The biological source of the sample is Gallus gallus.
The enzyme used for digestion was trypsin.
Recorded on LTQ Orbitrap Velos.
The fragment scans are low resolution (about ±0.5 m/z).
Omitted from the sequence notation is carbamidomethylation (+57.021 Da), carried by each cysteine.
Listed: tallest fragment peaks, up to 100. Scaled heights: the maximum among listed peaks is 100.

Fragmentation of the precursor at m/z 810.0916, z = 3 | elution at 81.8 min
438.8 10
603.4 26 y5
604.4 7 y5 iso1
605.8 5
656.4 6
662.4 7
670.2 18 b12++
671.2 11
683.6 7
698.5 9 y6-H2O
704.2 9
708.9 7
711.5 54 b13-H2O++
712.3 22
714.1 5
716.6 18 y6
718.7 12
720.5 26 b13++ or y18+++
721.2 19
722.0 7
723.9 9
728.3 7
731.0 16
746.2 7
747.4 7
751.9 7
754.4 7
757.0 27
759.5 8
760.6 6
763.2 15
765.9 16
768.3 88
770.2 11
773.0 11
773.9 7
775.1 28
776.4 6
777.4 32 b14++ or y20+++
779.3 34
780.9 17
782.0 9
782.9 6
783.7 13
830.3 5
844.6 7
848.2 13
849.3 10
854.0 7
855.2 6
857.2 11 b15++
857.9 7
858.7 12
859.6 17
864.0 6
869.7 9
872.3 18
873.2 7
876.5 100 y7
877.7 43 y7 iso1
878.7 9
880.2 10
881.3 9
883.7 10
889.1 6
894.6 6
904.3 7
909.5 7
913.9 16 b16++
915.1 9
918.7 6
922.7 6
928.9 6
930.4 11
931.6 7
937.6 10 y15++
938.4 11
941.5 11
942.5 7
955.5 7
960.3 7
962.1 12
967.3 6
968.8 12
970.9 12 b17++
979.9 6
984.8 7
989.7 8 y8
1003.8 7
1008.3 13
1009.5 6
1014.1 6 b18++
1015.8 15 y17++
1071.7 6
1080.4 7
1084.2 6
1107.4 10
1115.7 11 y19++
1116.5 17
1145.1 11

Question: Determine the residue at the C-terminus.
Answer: Arginine (R).

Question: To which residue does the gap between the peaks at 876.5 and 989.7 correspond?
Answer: Observed difference: 113.2. Matching residue: leucine or isoleucine (L/I). Residue mass: 113.1.

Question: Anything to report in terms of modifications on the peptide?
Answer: No, there is none to report.

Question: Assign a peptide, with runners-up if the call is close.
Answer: VVAEGVLQREEQTICINSNLR
Estimated confidence: 99%
Other contenders: nothing close